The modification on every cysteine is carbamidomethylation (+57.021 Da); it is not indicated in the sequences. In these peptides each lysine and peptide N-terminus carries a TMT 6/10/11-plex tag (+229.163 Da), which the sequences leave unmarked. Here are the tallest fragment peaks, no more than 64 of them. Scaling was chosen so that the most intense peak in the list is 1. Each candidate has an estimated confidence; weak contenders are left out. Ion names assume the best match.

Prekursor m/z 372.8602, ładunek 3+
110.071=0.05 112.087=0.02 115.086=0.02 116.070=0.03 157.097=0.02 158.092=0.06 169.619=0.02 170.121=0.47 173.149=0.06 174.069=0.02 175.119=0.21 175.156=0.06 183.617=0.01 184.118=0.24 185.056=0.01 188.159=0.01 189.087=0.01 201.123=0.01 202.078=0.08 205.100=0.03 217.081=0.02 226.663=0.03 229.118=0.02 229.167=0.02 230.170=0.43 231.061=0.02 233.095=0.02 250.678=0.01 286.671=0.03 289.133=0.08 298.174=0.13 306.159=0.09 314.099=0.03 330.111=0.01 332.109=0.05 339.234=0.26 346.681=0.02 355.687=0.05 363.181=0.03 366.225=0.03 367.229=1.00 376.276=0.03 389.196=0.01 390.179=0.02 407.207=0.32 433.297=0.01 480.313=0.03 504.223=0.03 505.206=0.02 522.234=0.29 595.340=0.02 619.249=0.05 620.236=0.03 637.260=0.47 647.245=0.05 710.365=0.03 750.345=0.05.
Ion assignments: 367.229: b(1), 637.260: y(5), 230.170: whole tag, 407.207: y(3), 522.234: y(4), 339.234: a(1), 184.118: b(1)²⁺, 175.119: y(1), 298.174: b(3)²⁺, 306.159: y(2), 289.133: y(2)-NH3, 158.092: y(1)-NH3, 355.687: b(4)²⁺, 110.071: Imm-H, 750.345: y(6), 332.109: int(DDT), 619.249: y(5)-H2O, 205.100: int(TM-CO), 710.365: b(4), 314.099: int(DDT-H2O), 504.223: y(4)-H2O, 480.313: b(2), 620.236: y(5)-NH3, 233.095: int(TM), 390.179: y(3)-NH3, 595.340: b(3), 112.087: Imm-R-NH3, 346.681: b(4)-H2O²⁺, 505.206: y(4)-NH3, 231.061: int(DD), 229.118: int(ID), 217.081: int(DT), 389.196: y(3)-H2O, 189.087: int(DT-CO), 201.123: int(ID-CO)
Candidate: HIDDTMR [confident]
PTMs: only the fixed ones | Formula: C43[13C]4H78N13[15N]O15S | Calculated mass: 1115.5596 Da | Share of listed intensity explained: 80% | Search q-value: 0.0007 | Precursor neutral mass: 1115.559 Da

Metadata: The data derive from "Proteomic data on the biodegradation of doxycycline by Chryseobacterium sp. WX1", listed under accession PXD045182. Derived from Chryseobacterium sp. P567. The sample: strain: WX1; material: cells; time: 24 h; medium: doxycycline degradation medium. For digestion, trypsin was used. Instrument: Orbitrap Exploris 480 (fragmentation by HCD).